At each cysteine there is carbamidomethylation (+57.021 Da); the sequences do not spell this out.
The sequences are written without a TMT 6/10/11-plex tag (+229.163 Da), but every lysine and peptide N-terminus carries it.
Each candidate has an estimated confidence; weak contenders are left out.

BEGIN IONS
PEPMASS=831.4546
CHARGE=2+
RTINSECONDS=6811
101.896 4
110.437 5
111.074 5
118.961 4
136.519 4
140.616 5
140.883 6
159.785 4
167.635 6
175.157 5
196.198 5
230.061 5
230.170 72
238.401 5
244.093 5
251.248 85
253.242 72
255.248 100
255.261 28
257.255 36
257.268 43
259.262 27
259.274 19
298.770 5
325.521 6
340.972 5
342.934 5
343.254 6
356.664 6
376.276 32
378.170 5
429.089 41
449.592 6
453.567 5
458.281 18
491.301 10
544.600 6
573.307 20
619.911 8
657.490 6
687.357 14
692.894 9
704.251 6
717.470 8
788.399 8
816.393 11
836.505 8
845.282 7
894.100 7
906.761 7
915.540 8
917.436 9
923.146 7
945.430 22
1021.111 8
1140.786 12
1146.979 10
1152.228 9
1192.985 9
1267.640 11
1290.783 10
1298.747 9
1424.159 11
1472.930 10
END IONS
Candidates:
  LDDNEELIDK: probable, 90%
PTMs: only the fixed ones
Formula: C66[13C]8H122N14[15N]2O26
Calculated mass: 1660.8925 Da
Matched intensity: 24%
Protein match: Signal recognition particle 54 kDa protein (A0A3Q2CSJ9)
Taxon: Cyprinodon variegatus
Neutral mass: 1660.895 Da
Residues the ladder does not order: none
Marked peaks: 230.170: cleaved tag; 343.254: b1; 376.276: y1; 458.281: b2; 491.301: y2; 573.307: b3; 687.357: b4; 717.470: y4; 788.399: a5; 816.393: b5; 917.436: a6; 945.430: b6

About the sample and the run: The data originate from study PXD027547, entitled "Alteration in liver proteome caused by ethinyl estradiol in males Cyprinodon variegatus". Sample: Cyprinodon variegatus. Sample details: run type: fraction series; material: liver; sex: male; TMT mix: 5 ethinyl estradiol 100 ng/L pools and 5 solvent control (DMSO) pools; time: 7 days exposure. Cleaved with trypsin. Acquisition was done on LTQ Orbitrap Elite.